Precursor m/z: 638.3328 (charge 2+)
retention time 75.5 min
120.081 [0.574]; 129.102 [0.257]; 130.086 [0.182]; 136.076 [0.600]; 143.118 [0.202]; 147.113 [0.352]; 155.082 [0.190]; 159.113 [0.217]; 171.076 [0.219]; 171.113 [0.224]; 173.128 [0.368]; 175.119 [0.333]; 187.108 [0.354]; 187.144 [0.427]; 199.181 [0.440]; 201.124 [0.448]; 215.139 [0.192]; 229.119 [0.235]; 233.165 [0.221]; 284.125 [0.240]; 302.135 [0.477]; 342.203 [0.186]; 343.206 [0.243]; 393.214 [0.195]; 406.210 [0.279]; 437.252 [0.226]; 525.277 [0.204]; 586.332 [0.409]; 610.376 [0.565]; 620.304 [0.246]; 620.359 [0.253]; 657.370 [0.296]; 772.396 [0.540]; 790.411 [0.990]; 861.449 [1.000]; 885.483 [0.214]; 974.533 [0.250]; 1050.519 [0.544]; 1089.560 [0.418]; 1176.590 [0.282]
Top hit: VSDLAGLDVGW(ox)K
How sure: likely, 75%
Observed mass: 1274.651 Da
Ions assigned:
147.113  y1
406.210  y3
620.304  y5
790.411  y7
861.449  y8
974.533  y9
1089.560  y10
1176.590  y11
187.108  b2
302.135  b3
129.102  y1-H2O
130.086  y1-NH3
772.396  y7-H2O
284.125  b3-H2O
159.113  a2
143.118  int(GL-CO)
171.113  int(GL)
201.124  int(DL-CO)
229.119  int(DL)

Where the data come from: Species sampled: Homo sapiens. Cleavage enzyme: trypsin. Which instrument and fragmentation? Orbitrap Fusion Lumos and HCD.